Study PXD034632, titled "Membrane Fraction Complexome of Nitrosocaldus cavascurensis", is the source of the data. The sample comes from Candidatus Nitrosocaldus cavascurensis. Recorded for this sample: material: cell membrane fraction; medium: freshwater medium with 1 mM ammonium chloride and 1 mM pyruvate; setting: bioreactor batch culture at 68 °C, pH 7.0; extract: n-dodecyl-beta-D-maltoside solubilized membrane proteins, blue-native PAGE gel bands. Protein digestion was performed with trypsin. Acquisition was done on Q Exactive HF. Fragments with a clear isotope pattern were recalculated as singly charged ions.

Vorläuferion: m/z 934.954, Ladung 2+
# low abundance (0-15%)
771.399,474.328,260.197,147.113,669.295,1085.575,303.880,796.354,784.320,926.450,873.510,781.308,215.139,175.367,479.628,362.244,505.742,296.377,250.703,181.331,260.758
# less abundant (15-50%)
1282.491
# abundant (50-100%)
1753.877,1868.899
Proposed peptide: DPDANRDPDGNDILTIK
Probability: 99%
Modified residues: none; Share of listed intensity explained: 80%; Bond coverage: 9 of 16; Source protein: Putative Surface associated S-layer protein (NCAV_0187, A0A2K5AP30); Organism: Candidatus Nitrosocaldus; Neutral mass: 1867.893 Da; Cleavage: one end was not made by the enzyme; Order not fixed by the main ion series: P2-D3, A4-R6, P8-D9, G10-D12, L14-T15
Matched peaks: y16 = 1753.877, parent = 1868.899, b12 = 1282.491, y14++ = 771.399, y4 = 474.328, y2 = 260.197, y1 = 147.113, b6 = 669.295, y10 = 1085.575, b15-H2O++ = 796.354, b7 = 784.320, y8 = 873.510, internal LT = 215.139